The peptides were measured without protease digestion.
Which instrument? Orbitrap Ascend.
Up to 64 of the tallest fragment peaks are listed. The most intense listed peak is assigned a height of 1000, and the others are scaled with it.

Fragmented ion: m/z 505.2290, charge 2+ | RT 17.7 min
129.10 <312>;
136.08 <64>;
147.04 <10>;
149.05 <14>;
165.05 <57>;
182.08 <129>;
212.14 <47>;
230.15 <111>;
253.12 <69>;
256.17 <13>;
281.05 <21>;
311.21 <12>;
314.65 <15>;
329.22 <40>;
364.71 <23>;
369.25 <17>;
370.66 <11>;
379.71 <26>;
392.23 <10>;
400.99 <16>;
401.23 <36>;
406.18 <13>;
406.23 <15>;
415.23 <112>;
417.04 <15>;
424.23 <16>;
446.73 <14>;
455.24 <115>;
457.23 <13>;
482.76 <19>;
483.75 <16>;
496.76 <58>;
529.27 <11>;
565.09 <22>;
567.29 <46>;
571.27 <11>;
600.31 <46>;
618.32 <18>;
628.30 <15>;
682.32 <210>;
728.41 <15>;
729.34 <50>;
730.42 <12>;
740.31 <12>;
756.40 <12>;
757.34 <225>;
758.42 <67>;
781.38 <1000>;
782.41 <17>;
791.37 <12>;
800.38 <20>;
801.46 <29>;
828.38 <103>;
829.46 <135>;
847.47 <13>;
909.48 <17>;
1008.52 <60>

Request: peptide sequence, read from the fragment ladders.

A precursor at m/z 505.2290 with charge 2+ means a neutral mass of 1008.443 Da.

The b series goes from the N-terminus, and its starting value is a proton (1.007):
b ion 457.23: +456.22 = an unassigned stretch
b ion 571.27: +114.04 = N
b ion 628.30: +57.03 = G
b ion 757.34: +129.04 = E
b ion 828.38: +71.04 = A
Gap from the last b ion to MH+ - H2O: 163.06 = Y

Reading, N- to C-terminus: {456.22}NGEAY (unresolved stretches are given as masses).

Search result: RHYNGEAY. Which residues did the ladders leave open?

456.22 Da is RHY, whose residues add up to 456.223.
Whole peptide: calculated 1008.441 Da, measured 1008.443.

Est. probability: 0.99
Interpreted peaks: 757.34: b6, 182.08: y1, 828.38: b7, 253.12: y2, 136.08: imm(Y), 729.34: a6, 800.38: a7, 314.65: b5^2+, 628.30: b5, 457.23: b3, 406.18: b7-NH3^2+, 740.31: b6-NH3, 370.66: b6-NH3^2+, 571.27: b4
Likely co-fragmented peptide: TKVDRSAAY, 2+, precursor 505.77. Ions: 230.15: b2, 329.22: b3, 567.29: y5, 682.32: y6, 758.42: b7, 781.38: y7, 829.46: b8, 909.48: y8